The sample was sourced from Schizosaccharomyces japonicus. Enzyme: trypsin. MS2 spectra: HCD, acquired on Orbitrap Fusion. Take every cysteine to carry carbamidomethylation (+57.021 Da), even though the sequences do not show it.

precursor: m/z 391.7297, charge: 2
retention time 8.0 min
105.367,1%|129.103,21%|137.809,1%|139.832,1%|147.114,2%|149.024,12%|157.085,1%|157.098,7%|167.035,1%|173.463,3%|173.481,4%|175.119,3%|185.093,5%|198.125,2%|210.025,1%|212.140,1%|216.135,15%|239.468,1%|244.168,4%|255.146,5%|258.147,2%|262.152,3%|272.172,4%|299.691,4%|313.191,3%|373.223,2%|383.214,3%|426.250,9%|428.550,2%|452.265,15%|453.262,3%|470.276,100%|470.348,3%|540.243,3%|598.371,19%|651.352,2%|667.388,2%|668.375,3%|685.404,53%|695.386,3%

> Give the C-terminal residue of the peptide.
R (arginine).

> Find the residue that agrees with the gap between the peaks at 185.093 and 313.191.
Delta = 128.098; match: lysine (K) (residue mass 128.095).

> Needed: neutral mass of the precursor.
781.445 Da [(m/z − 1.00728) × 2].

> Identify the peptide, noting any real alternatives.
PSKPTPR
Conf.: 99%

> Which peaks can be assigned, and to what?
- a2+, 157.098
- y1+, 175.119
- b2+, 185.093
- internal SK-H2O, 198.125
- internal SK, 216.135
- y2-NH3+, 255.146
- y2+, 272.172
- y5++, 299.691
- b3+, 313.191
- y3+, 373.223
- precursor-NH3++, 383.214
- y4-H2O+, 452.265
- y4+, 470.276
- y5+, 598.371
- y6-H2O+, 667.388
- y6-NH3+, 668.375
- y6+, 685.404

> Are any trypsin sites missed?
It has none.

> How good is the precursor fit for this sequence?
The expected m/z is 391.7296, making the error +0.3 ppm.

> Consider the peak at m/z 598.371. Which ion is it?
m/z 598.371 represents y5+, namely the last 5 residues (KPTPR), charge 1+.